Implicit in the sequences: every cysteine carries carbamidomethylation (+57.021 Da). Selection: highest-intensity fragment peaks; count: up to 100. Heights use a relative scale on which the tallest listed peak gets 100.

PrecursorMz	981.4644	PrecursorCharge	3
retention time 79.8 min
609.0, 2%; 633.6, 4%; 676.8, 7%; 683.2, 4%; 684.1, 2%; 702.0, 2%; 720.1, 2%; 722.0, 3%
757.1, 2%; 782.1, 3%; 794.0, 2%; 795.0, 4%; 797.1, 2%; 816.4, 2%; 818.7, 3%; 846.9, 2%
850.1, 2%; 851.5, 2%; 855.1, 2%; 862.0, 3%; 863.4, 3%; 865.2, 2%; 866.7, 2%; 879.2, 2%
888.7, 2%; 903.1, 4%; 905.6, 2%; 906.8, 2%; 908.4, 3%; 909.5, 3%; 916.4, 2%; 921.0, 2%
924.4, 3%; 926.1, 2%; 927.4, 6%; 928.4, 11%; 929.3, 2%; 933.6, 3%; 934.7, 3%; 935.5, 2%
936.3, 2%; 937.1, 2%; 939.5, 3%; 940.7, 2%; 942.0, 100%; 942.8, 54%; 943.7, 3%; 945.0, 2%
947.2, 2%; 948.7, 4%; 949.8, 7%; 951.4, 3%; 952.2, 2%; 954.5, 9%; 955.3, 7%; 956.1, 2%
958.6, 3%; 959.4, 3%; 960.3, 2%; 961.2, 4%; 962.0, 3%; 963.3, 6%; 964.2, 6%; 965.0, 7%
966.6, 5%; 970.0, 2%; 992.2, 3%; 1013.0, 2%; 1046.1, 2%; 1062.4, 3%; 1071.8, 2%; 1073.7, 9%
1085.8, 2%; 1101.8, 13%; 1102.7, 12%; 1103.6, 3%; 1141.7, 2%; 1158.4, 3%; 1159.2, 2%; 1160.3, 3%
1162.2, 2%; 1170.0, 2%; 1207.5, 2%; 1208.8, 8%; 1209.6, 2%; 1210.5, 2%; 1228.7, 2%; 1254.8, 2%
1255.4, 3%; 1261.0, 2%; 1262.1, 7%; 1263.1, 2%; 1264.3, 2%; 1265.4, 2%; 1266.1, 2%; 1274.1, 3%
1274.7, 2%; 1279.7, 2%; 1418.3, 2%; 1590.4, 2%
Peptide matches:
1. [-17.0265]-QATLETLGYLCEEVSPDVVDQDHVNK [probable]
Intensity explained: 8%
Peak annotations: 954.5 = y8+; 955.3 = y8+ iso1; 1073.7 = y18++ or b10+; 1101.8 = y19++ or b20++

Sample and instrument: Peptides were produced with trypsin as the protease. The method of fragmentation was CID. The fragment scans are low resolution (about ±0.5 m/z).